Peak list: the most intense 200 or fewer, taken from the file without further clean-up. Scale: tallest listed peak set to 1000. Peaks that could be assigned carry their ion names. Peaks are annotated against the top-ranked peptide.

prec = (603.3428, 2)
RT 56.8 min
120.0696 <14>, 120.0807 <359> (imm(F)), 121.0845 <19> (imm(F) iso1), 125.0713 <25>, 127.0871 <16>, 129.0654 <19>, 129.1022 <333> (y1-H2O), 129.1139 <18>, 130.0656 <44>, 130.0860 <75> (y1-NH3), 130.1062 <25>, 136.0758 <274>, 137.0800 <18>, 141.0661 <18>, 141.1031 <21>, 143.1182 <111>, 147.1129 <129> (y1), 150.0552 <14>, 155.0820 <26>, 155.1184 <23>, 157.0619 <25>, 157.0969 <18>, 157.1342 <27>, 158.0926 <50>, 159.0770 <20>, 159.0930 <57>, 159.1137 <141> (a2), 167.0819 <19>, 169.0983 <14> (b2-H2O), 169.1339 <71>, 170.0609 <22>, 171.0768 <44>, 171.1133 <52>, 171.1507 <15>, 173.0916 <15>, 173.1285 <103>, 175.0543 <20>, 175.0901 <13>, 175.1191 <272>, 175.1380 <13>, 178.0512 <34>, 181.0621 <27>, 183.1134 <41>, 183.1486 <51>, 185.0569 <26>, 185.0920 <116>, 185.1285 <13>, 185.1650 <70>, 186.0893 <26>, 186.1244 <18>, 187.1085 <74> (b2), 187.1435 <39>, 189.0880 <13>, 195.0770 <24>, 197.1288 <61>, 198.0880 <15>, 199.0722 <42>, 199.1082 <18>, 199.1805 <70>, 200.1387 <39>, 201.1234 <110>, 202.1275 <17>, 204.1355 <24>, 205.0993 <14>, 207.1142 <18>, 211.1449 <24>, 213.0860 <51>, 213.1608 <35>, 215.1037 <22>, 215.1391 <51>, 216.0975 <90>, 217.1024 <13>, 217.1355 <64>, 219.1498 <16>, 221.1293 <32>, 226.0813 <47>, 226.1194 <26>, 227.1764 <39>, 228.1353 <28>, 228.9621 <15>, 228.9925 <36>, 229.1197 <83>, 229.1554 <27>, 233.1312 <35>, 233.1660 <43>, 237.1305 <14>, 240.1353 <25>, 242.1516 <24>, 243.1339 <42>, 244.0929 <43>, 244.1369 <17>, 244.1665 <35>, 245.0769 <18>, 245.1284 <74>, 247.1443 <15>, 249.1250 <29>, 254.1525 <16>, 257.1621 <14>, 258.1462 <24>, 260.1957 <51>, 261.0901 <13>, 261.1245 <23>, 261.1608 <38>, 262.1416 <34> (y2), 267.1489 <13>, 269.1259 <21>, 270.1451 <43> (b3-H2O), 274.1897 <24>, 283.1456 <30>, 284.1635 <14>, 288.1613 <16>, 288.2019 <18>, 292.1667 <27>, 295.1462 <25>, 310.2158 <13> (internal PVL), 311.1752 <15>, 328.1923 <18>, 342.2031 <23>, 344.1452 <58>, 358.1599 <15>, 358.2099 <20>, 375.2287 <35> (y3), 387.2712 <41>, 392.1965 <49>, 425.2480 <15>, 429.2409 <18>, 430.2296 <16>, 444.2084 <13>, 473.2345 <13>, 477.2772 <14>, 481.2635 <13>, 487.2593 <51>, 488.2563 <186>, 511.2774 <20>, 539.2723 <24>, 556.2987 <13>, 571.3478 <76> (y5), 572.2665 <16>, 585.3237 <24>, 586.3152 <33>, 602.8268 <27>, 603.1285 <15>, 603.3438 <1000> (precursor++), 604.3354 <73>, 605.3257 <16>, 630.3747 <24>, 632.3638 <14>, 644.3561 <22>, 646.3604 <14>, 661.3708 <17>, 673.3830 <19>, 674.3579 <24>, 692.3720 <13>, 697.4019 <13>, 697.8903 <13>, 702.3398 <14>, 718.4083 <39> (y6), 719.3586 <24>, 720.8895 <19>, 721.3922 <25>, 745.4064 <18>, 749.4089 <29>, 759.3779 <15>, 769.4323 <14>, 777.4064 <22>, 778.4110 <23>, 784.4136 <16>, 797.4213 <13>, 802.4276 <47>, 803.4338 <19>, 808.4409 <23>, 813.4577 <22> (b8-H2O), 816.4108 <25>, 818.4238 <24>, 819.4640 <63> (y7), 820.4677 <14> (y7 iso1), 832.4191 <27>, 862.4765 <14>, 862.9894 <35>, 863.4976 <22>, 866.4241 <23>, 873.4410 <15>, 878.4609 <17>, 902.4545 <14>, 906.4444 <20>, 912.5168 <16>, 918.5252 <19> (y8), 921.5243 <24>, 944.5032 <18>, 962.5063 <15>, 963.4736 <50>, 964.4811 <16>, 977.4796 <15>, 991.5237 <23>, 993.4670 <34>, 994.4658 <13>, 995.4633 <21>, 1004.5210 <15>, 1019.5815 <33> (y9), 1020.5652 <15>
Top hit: SVTVTFPVLDK
Confidence: almost certain
Cleavages seen: 8 of 10; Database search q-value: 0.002; Residues whose order the peaks leave open: S1-V2, P7-V8

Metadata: Sample conditions: organism: Metallosphaera javensis; material: whole cells; treatment: none (host monoculture). Enzyme: trypsin. The instrument was Orbitrap Exploris 480, and the fragmentation method was HCD.